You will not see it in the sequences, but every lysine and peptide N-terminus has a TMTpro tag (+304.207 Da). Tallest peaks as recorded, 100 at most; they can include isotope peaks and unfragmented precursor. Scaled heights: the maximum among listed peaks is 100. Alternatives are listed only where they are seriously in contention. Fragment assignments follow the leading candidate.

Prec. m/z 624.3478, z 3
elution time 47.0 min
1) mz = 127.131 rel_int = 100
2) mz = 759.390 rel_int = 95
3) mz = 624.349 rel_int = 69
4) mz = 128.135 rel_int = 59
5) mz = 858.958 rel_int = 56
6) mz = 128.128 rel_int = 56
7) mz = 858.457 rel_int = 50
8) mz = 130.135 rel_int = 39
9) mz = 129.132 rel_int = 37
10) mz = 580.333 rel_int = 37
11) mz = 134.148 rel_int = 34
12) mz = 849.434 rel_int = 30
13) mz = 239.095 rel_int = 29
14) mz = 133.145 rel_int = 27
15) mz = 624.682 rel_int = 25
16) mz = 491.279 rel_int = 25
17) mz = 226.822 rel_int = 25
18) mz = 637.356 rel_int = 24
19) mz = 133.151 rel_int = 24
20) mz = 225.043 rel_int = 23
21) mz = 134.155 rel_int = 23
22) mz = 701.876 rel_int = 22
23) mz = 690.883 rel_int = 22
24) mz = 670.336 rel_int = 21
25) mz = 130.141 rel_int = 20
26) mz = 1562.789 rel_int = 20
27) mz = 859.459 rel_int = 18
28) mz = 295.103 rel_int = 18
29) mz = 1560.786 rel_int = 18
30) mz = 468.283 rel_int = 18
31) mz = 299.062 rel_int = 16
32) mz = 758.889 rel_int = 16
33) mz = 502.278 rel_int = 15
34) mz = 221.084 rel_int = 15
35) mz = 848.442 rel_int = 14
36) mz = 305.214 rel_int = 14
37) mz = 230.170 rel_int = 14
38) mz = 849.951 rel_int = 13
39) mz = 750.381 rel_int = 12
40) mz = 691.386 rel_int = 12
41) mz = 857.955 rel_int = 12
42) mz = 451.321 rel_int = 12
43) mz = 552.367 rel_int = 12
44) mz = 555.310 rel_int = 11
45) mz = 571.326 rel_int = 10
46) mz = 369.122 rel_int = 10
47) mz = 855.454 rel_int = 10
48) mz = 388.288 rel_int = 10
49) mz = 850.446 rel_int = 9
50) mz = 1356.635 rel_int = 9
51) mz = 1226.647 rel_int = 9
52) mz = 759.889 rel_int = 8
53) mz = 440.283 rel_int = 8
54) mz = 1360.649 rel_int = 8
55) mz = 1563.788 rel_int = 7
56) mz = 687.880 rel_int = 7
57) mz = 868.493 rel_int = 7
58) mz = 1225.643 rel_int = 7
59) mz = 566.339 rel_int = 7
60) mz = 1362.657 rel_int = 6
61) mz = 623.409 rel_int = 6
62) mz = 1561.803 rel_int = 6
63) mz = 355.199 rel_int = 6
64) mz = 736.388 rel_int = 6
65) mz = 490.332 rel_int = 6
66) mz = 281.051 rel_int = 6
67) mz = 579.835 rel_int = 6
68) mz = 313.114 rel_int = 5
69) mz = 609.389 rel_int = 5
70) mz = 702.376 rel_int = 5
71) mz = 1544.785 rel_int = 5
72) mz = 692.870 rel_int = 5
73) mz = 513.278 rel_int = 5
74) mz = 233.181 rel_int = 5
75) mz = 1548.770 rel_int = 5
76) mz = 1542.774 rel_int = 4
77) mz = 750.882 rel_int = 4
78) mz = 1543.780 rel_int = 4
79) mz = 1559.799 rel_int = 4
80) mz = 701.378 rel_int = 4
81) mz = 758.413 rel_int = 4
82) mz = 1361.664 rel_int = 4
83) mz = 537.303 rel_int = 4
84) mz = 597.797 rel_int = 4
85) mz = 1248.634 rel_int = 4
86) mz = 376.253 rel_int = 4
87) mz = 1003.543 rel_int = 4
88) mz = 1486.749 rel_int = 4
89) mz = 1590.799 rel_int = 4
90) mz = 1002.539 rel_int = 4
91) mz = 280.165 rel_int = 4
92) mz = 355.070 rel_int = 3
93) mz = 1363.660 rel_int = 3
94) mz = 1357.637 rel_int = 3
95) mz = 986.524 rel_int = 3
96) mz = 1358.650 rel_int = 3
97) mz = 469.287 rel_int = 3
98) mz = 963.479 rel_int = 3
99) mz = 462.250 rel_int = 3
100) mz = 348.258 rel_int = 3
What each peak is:
451.321 → y1 +K
552.367 → y2 +T
868.493 → y5 +NMA
690.883 → y9^2+
376.253 → b1 +A
491.279 → b2 +N[Deamidated]
1003.543 → b6
502.278 → b6^2+
1248.634 → b8 +NM
758.413 → b4-17
986.524 → b6-17
348.258 → a1
624.349 → p^3+
305.214 → intact tag
127.131 → reporter ion
128.128 → reporter ion
128.135 → reporter ion
129.132 → reporter ion
130.135 → reporter ion
130.141 → reporter ion
133.145 → reporter ion
133.151 → reporter ion
134.148 → reporter ion
134.155 → reporter ion
624.682 → p^3+ 13C
691.386 → y9^2+ 13C
Best hit: AN[Deamidated]QRLDNMATK [moderate, 80%]; alternatively something unlisted [very weak, 20%]

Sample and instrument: Digestion protease: trypsin. These spectra were measured on Orbitrap Fusion Lumos.